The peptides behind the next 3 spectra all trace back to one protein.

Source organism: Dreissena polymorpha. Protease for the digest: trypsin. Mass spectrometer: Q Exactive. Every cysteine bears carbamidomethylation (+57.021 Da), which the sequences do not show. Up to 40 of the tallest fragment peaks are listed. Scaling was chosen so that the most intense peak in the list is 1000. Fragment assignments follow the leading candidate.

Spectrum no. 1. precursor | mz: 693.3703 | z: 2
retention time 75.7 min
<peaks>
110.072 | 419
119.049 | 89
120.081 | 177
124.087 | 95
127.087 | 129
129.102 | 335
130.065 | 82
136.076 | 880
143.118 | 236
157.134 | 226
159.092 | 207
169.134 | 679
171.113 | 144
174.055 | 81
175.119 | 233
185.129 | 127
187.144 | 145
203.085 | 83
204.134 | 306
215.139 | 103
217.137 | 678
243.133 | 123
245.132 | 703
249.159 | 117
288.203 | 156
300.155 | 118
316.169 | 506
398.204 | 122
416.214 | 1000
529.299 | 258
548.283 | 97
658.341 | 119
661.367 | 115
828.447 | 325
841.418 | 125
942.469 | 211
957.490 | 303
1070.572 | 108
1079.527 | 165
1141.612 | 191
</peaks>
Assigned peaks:
  129.102 y1-H2O+
  143.118 int GL-CO
  157.134 int AI-CO
  171.113 int GL
  185.129 int AI
  203.085 int MA
  204.134 y2+
  215.139 int IE-CO
  217.137 a2+
  243.133 int IE
  245.132 b2+
  300.155 int IEG
  316.169 b3+
  398.204 y4-H2O+
  416.214 y4+
  529.299 y5+
  658.341 y6+
  828.447 y8+
  957.490 y9+
  1070.572 y10+
  1141.612 y11+
Possible sequences:
* LMAIEGLELPDGK (0.99)

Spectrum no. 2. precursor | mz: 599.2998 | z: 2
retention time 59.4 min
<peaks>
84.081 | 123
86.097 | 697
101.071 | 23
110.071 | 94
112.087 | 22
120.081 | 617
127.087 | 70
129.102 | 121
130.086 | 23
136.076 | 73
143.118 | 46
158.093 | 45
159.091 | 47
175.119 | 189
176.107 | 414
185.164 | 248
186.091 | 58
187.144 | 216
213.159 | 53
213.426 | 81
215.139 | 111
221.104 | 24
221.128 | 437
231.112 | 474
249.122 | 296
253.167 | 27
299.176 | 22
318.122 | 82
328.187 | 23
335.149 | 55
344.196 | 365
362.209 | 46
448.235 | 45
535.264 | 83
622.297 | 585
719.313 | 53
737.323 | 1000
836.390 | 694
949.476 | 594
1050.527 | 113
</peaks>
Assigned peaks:
  86.097 L/I immonium
  112.087 R-NH3 immonium
  120.081 F immonium
  158.093 y1-NH3+
  175.119 y1+
  185.164 int LV-CO
  187.144 int TL-CO
  213.159 int LV
  215.139 int TL
  221.128 a2+
  231.112 b2-H2O+
  249.122 b2+
  318.122 y2-NH3+
  328.187 int LVD
  335.149 y2+
  344.196 b3-H2O+
  362.209 b3+
  448.235 y3+
  535.264 y4+
  622.297 y5+
  719.313 y6-H2O+
  737.323 y6+
  836.390 y7+
  949.476 y8+
  1050.527 y9+
Possible sequences:
* FTLVDSSLCR (0.99)

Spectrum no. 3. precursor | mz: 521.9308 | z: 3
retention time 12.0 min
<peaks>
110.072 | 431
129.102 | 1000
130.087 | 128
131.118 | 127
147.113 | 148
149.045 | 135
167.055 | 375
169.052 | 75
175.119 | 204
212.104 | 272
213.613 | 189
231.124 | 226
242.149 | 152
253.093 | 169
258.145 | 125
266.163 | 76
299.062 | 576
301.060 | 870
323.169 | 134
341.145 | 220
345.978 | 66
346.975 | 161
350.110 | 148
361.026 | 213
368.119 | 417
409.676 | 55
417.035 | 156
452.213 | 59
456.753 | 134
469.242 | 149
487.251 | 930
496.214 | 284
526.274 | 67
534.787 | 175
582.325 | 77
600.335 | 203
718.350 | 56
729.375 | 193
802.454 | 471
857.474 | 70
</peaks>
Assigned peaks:
  110.072 H immonium
  129.102 y1-H2O+
  130.087 y1-NH3+
  147.113 y1+
  258.145 y2-H2O+
  266.163 b2+
  341.145 int PNE
  368.119 int HDD
  469.242 y4-H2O+
  487.251 y4+
  496.214 b4+
  526.274 y9-NH3++
  534.787 y9++
  582.325 y5-H2O+
  600.335 y5+
  718.350 y12++
  729.375 y6+
  857.474 y7+
Possible sequences:
* KHDDPNKEIPNEK (0.99)

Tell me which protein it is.
Endonuclease/exonuclease/phosphatase domain-containing protein (DPMN_046475, A0A9D4D6V4).

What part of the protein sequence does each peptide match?
KHDDPNKEIPNEK (485-497), FTLVDSSLCR (807-816), LMAIEGLELPDGK (933-945).

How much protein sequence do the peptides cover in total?
The peptides include 36 of the 1039 residues of the protein (3%).